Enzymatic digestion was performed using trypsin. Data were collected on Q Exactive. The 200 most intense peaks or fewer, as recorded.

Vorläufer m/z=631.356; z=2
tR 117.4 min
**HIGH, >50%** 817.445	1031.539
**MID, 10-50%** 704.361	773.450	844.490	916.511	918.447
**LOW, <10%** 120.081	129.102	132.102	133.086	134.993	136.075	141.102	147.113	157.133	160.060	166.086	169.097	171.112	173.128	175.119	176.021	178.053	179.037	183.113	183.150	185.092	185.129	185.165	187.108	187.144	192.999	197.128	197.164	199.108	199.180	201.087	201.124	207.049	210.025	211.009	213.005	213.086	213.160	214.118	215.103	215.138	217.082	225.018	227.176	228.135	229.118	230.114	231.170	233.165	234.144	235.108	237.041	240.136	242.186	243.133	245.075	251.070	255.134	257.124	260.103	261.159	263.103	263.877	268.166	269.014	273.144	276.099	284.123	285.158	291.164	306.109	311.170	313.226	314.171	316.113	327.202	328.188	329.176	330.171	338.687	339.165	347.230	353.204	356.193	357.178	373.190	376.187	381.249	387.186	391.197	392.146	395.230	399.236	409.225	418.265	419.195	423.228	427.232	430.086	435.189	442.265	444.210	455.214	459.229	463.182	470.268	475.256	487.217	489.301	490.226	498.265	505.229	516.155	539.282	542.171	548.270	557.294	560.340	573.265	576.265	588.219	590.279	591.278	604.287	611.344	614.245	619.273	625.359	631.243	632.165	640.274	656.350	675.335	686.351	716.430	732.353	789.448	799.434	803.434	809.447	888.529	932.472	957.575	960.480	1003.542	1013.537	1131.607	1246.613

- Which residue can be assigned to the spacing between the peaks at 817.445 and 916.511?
  Delta = 99.066; match: valine (V) (residue mass 99.068).

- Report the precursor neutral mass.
  1260.697 Da. Working: subtract the proton mass 1.00728 from the m/z, then multiply by 2.

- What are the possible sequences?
  LKAEDFIVDVI - 99%

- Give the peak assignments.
  120.08	immonium F
132.10	y1
187.11	internal VD-CO
201.09	internal AE
213.16	y2-H2O
215.10	internal VD
217.08	internal ED-CO
231.17	y2
233.17	internal FI-CO
235.11	internal DF-CO
242.19	b2
245.08	internal ED
261.16	internal FI
263.10	internal DF
313.23	b3
314.17	internal VDV
316.11	internal AED
328.19	y3-H2O
376.19	internal DFI
392.15	internal EDF
409.23	b7++
442.27	b4
444.21	internal KAED
463.18	internal AEDF
475.26	internal DFIV
505.23	internal EDFI
539.28	b5-H2O
557.29	b5
686.35	b6-H2O
704.36	b6
789.45	a7
799.43	b7-H2O
817.45	b7
916.51	b8
1003.54	a9
1013.54	b9-H2O
1031.54	b9

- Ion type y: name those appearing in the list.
  y1 and y2.